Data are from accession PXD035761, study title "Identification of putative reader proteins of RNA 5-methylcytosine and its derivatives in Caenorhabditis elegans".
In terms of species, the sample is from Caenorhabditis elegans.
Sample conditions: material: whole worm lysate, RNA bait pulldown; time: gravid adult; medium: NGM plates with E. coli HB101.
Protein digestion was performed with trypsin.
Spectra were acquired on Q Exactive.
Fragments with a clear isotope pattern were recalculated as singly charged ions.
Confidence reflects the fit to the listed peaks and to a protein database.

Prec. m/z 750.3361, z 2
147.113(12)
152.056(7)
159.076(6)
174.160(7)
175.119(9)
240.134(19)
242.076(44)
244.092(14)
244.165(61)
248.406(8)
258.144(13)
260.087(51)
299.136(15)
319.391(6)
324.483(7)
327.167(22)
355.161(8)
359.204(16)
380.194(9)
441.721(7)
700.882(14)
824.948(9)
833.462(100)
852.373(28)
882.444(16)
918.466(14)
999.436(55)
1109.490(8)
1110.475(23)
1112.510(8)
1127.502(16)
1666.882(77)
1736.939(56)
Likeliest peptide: DGSIQFSDDQYPK (99%)
Modifications: none
Monoisotopic mass: 1498.6576 Da
Mass error: +0.0 ppm
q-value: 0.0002
Protein's organism: Caenorhabditis elegans
Measured neutral mass: 1498.658 Da
What each peak is: 147.113 -> y1 | 240.134 -> internal-GSI-H2O | 242.076 -> b3-H2O | 244.165 -> y2 | 258.144 -> internal-GSI | 260.087 -> b3 | 355.161 -> b4-H2O | 852.373 -> y7 | 999.436 -> y8 | 1109.490 -> y9-H2O | 1110.475 -> y9-NH3 | 1127.502 -> y9